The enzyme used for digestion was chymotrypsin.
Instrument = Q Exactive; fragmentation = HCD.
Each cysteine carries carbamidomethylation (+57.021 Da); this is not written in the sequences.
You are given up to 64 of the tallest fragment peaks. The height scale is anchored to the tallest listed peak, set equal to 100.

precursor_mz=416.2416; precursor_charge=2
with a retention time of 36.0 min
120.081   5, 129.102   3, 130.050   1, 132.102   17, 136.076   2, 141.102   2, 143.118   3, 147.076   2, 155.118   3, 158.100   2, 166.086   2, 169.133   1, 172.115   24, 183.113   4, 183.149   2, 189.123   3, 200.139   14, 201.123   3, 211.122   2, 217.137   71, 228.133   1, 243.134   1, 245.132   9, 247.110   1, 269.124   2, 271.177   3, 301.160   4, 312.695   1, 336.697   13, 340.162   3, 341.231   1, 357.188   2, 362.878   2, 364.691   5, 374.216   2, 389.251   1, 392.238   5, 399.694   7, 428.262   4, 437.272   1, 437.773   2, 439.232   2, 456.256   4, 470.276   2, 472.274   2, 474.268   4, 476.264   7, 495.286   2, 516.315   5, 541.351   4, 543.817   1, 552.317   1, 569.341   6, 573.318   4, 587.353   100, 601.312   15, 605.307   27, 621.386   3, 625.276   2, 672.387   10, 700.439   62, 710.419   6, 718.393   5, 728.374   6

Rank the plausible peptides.
1. MLAREVL 0.99

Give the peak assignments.
- 587.353: y5
- 217.137: a2
- 700.439: y6
- 132.102: y1
- 601.312: b5
- 245.132: b2
- 569.341: y5-H2O
- 516.315: y4
- 573.318: a5
- 301.160: b5(2+)
- 456.256: int AREV
- 357.188: int ARE
- 470.276: int LARE
- 472.274: b4
- 341.231: int LAR